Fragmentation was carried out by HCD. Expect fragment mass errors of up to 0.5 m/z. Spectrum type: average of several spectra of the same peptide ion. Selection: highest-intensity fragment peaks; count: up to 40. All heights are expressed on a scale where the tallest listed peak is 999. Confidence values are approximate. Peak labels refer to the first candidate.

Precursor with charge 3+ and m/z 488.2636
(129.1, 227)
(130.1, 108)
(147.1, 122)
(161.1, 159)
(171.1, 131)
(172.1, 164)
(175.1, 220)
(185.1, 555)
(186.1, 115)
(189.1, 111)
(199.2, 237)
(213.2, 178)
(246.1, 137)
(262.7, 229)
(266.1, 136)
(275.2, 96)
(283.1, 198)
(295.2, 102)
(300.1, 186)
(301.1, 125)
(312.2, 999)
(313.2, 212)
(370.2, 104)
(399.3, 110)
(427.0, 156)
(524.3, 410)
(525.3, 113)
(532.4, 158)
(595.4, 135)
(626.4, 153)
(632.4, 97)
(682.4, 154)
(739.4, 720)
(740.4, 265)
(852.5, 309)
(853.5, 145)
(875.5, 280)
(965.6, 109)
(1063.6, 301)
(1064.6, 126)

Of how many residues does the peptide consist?
14 residues long.

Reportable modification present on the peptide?
No, none.

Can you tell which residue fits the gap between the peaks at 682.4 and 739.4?
The spacing of 57.0 matches glycine (G), whose residue mass is 57.0.

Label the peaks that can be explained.
175.1 y(1)
312.2 y(2)
524.3 y(4)
262.7 y(4)^2
595.4 y(5)
682.4 y(6)
739.4 y(7)
370.2 y(7)^2
852.5 y(8)
427.0 y(8)^2
965.6 y(9)
172.1 b(2)
300.1 b(3)
399.3 b(4)
295.2 y(2)-17
283.1 b(3)-17
525.3 y(4) isotope
740.4 y(7) isotope
853.5 y(8) isotope

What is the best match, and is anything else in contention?
NGQVVLLGSAPDHR
ID confidence: very strong
Runners-up: none close

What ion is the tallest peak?
Peak m/z 312.2 -> y(2): the last 2 residues (HR), charge 1+.

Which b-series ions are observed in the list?
b2, b3 and b4.

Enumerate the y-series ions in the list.
y1, y2, y4, y5, y6, y7, y8 and y9.